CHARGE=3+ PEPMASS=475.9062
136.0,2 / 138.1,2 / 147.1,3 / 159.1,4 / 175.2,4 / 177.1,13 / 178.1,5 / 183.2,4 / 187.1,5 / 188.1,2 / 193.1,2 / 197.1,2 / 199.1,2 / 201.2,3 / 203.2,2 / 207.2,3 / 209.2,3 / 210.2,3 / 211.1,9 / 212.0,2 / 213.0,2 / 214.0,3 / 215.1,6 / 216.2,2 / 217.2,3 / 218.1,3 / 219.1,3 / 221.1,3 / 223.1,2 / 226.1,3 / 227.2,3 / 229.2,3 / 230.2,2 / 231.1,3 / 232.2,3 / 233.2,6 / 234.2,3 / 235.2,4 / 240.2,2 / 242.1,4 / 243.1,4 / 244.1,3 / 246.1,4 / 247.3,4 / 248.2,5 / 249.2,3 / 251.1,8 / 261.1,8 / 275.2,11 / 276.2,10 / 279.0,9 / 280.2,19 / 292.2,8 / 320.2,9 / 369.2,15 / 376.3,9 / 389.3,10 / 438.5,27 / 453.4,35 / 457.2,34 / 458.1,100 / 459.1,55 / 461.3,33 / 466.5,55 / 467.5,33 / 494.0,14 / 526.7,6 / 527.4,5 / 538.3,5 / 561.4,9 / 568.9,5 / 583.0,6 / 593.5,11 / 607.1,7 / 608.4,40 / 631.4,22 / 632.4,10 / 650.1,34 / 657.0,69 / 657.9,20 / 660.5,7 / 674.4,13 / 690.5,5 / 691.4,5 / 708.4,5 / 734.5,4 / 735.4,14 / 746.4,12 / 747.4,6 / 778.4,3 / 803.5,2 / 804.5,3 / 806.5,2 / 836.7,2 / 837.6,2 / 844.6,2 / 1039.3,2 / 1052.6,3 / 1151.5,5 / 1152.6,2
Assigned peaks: 147.1 [y(1) +K], 275.2 [y(2) +K], 691.4 [y(5) +WS[+27.9949]D], 1052.6 [y(8) +PTY], 608.4 [y(9)²⁺ +Y], 657.0 [y(10)²⁺ +P], 438.5 [y(10)³⁺], 211.1 [b(2) +LP], 735.4 [b(6)], 461.3 [b(7)²⁺ +W], 1151.5 [b(9) +S[+27.9949]D], 674.4 [y(5)-NH3], 453.4 [b(4)-H2O], 631.4 [b(10)-H2O²⁺], 183.2 [a(2)], 159.1 [immonium W], 1152.6 [b(9) isotope]
Sequences that fit:
1. LPYPTYWS[+27.9949]DKK | 85%
Mods: formylation on S8
Chemical formula: C69H96N14O19
Theoretical neutral mass: 1424.6976 Da
Mass error: -0.6 ppm
Bonds covered: 7 of 10
Protein match: SWI/SNF chromatin-remodeling complex subunit SNF5 (SNF5, P18480)
Location: 321-331
Taxon: Saccharomyces cerevisiae
Neutral mass: 1424.697 Da

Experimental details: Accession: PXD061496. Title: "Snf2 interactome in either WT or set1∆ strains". The sample comes from Saccharomyces cerevisiae. Cleaved with trypsin. Instrument | Orbitrap Fusion. Expect fragment mass errors of up to 0.5 m/z.